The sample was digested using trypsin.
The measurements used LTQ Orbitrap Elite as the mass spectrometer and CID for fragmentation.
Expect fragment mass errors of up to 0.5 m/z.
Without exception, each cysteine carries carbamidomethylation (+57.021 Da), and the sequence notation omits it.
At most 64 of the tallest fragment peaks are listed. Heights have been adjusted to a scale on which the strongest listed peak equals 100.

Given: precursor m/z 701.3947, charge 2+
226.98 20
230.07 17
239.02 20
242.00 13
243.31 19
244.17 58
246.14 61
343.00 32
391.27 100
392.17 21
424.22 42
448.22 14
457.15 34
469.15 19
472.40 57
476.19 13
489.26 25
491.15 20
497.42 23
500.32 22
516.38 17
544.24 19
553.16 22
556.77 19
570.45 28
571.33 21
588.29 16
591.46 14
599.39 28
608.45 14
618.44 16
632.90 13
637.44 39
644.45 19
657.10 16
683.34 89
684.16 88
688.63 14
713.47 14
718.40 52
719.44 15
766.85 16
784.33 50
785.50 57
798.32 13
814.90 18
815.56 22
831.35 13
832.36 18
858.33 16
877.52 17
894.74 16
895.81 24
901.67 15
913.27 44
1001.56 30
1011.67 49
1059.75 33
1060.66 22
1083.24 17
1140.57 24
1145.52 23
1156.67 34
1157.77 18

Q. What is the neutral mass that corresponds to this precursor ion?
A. The m/z less the proton mass (1.00728), all multiplied by 2, is 1400.775 Da.

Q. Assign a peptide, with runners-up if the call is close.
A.
1. DQFVQPVVKDVK: 99%

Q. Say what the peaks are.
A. 246.14 is y2, 489.26 is y4, 588.29 is y5, 784.33 is y7, 457.15 is y8^2, 1011.67 is y9, 244.17 is b2, 391.27 is b3, 618.44 is b5, 1156.67 is b10, 226.98 is b2-NH3, 392.17 is b3 M+1, 1157.77 is b10 M+1

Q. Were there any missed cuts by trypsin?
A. 1 skipped, after K9.